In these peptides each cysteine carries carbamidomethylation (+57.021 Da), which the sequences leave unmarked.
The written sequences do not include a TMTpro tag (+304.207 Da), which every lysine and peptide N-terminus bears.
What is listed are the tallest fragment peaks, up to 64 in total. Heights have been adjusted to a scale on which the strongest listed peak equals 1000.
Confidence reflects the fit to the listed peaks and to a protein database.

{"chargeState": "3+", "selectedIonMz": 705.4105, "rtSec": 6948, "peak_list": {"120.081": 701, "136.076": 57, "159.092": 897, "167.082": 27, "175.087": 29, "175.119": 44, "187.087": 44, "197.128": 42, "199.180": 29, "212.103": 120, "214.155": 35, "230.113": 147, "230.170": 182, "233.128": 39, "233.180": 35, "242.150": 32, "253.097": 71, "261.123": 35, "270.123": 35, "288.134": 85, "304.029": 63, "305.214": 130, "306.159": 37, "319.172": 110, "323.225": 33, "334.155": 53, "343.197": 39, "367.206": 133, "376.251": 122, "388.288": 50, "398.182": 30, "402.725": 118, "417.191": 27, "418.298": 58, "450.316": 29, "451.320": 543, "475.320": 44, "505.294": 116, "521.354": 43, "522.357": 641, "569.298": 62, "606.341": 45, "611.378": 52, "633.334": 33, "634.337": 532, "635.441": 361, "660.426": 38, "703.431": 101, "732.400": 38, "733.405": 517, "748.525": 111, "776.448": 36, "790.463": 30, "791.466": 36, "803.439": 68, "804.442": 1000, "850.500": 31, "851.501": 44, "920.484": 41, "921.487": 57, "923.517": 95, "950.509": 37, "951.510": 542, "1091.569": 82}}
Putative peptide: AEEVAFWTQLLAK (very strong, 99%)
PTMs: only the fixed ones
Monoisotopic mass: 2113.2069 Da
Explained intensity: 77%
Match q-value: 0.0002
Residues whose order the peaks leave open: W7-Q9
Peak identities: 804.442 (b5), 159.092 (Imm-W), 120.081 (Imm-F), 522.357 (y2), 451.320 (y1), 951.510 (b6), 634.337 (b3), 733.405 (b4), 635.441 (y3), 230.113 (internal TQ), 305.214 (cleaved tag), 376.251 (b1), 212.103 (internal TQ-H2O), 505.294 (b2), 748.525 (y4), 923.517 (a6), 288.134 (internal WT), 334.155 (internal FW), 606.341 (a3), 343.197 (internal TQL), 306.159 (internal FW-CO), 776.448 (a5), 270.123 (internal WT-H2O), 214.155 (internal QL-CO), 242.150 (internal QL)

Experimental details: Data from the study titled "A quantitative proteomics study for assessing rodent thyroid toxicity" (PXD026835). Taxonomy: Rattus norvegicus. Sample details: strain: Wistar (RjHan:WI), male; material: liver; fraction: 1. Proteolysis: trypsin. For these measurements the instrument was Q Exactive HF and fragmentation was done by HCD.